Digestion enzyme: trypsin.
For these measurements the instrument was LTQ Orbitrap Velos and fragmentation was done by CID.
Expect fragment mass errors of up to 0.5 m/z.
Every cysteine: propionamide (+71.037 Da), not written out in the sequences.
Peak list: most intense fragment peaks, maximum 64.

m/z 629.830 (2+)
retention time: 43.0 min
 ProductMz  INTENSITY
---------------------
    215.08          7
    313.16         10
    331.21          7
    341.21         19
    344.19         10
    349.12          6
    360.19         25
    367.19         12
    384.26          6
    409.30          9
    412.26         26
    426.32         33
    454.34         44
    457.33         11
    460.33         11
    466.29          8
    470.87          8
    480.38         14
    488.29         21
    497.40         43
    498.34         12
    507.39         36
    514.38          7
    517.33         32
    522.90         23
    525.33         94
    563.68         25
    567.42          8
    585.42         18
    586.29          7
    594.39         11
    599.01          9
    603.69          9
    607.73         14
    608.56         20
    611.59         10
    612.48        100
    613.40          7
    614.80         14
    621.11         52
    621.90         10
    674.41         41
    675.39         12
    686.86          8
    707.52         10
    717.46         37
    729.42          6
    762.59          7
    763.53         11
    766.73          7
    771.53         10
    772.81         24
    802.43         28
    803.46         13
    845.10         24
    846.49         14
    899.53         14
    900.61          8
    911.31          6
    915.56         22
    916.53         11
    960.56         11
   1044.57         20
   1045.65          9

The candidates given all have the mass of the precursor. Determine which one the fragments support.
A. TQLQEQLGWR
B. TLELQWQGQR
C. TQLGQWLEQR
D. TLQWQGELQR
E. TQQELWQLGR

B. Matching b and y ions: 2 for A, 13 for B, 1 for C, 4 for D and 1 for E.

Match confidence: very strong, 99%
Marked peaks:
621.11 parent-H2O++
674.41 y5+
802.43 y6+
360.19 y3+
522.90 y8++
915.56 y7+
488.29 y4+
1044.57 y8+
585.42 b5+
899.53 b7+
803.46 y6+ M+1
675.39 y5+ M+1
916.53 y7+ M+1
457.33 b4+
344.19 b3+
771.53 b6+
1045.65 y8+ M+1
900.61 b7+ M+1
567.42 b5-H2O+
215.08 b2+
586.29 b5+ M+1